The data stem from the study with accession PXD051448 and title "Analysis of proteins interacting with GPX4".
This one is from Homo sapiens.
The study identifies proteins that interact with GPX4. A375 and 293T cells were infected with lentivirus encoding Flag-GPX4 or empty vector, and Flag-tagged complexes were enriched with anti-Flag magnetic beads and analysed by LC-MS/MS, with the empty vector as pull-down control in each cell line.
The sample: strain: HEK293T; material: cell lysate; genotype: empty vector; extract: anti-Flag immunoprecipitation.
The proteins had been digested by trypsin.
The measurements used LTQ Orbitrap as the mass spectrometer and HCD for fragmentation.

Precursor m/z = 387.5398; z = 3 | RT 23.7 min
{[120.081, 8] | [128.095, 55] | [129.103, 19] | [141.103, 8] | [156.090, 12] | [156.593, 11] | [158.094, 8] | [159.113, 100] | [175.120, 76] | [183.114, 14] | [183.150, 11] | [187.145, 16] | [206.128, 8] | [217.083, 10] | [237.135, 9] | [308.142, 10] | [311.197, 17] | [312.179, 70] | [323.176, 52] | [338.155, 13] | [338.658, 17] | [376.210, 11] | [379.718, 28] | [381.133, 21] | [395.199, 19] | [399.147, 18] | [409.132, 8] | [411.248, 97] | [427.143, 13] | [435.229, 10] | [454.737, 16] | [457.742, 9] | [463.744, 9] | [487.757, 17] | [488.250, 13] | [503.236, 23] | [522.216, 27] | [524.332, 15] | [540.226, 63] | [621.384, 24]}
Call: YAMRDLVHR
Probability: 98%
Competing matches: none
Modified residues: none; Monoisotopic mass: 1159.5920 Da; Explained intensity: 30%; Cleavages seen: 4 of 8; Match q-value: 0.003; Source protein: Catenin delta-2 (CTNND2, Q9UQB3); Position in protein: 932-940; Species: Homo sapiens; Measured neutral mass: 1159.598 Da; Order not shown by the fragments: Y1-D5
Identified fragments: 156.593 -> y2++, 158.094 -> y1-NH3, 175.120 -> y1, 206.128 -> y3++, 312.179 -> y2, 338.155 -> a3, 411.248 -> y3, 524.332 -> y4